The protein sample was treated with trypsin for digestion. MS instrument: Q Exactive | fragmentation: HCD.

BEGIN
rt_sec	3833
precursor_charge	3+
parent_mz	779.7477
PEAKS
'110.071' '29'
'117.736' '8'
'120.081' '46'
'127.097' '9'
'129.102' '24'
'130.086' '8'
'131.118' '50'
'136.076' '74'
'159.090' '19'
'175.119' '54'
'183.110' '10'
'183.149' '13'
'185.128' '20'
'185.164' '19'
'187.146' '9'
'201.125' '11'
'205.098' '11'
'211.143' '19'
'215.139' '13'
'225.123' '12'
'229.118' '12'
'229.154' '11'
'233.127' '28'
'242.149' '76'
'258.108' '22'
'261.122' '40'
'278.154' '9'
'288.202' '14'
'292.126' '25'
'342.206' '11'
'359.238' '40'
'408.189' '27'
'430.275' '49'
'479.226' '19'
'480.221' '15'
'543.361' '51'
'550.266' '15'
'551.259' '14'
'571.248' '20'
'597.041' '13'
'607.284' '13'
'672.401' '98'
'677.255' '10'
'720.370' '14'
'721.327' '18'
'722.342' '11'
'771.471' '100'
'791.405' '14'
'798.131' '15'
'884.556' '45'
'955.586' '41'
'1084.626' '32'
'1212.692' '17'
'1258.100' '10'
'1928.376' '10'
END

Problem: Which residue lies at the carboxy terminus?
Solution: R, that is, arginine.

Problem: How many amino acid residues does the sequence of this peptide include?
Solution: The peptide has 21 residues.

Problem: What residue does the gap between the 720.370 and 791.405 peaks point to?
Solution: The gap comes to 71.035. The residue that fits is alanine (A), residue mass 71.037.

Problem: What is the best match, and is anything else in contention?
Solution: LQPYFAAGNYQEALVELAALR, very strong

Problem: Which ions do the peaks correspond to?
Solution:
* 175.119 = y1
* 288.202 = y2
* 359.238 = y3
* 430.275 = y4
* 543.361 = y5
* 672.401 = y6
* 771.471 = y7
* 884.556 = y8
* 955.586 = y9
* 1084.626 = y10
* 1212.692 = y11
* 242.149 = b2
* 720.370 = b6
* 791.405 = b7
* 225.123 = b2-NH3
* 185.128 = int AL
* 201.125 = int VE-CO
* 229.118 = int VE
* 233.127 = int PY-CO
* 258.108 = int QE
* 261.122 = int PY
* 292.126 = int YQ
* 408.189 = int PYF
* 479.226 = int PYFA
* 550.266 = int PYFAA
* 607.284 = int PYFAAG
* 120.081 = F immonium
* 136.076 = Y immonium